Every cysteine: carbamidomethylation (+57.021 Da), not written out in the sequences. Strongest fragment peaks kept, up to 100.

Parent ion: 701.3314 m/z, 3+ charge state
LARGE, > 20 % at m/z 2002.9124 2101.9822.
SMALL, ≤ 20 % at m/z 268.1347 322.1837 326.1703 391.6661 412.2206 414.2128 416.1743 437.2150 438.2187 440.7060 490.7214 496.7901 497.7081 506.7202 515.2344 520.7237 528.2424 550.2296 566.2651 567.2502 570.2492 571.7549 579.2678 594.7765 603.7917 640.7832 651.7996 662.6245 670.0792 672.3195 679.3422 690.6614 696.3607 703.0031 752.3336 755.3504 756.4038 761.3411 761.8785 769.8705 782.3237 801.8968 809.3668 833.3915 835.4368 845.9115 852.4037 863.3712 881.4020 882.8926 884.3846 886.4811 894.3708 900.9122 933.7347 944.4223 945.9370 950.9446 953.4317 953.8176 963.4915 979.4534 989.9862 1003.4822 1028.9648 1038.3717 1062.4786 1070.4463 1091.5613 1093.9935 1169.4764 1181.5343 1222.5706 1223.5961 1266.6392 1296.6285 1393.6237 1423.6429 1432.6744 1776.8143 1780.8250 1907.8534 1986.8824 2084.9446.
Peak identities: 322.1837 is y2 +FR | 437.2150 is y3 +D | 566.2651 is y4 +E | 679.3422 is y5 +L | 835.4368 is y6 +K(fo) | 963.4915 is y7 +Q | 1091.5613 is y8 +Q | 1222.5706 is y9 +M | 1776.8143 is y14 | 953.4317 is y15^2 +E | 2002.9124 is y16 +P | 326.1703 is b3 +VPE | 809.3668 is b7 | 440.7060 is b8^2 +A | 570.2492 is b10^2 +MQ | 1423.6429 is b12 +QK(fo) | 833.3915 is b14^2 +LE | 1780.8250 is b15 +D | 944.4223 is y15-H2O^2 | 863.3712 is b8-NH3 | 497.7081 is b9-NH3^2 | 2101.9822 is p
Top hit: VPENTMHAMQQK(fo)LEDFR [probable, 90%]
Chemical formula: C89H140N26O29S2
Calculated monoisotopic mass: 2100.9721 Da
Mass error: +0.1 ppm
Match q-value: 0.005
Species: Homo sapiens
Residues the ladder does not order: N4-H7, F16-R17

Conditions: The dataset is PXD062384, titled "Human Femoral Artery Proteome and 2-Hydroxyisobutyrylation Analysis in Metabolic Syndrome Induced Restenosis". This one is from Homo sapiens. The proteins underwent trypsin digestion. The instrument used was timsTOF Pro. These are deconvoluted peaks, so an ion of higher charge, the precursor included, can appear at its 1+ m/z.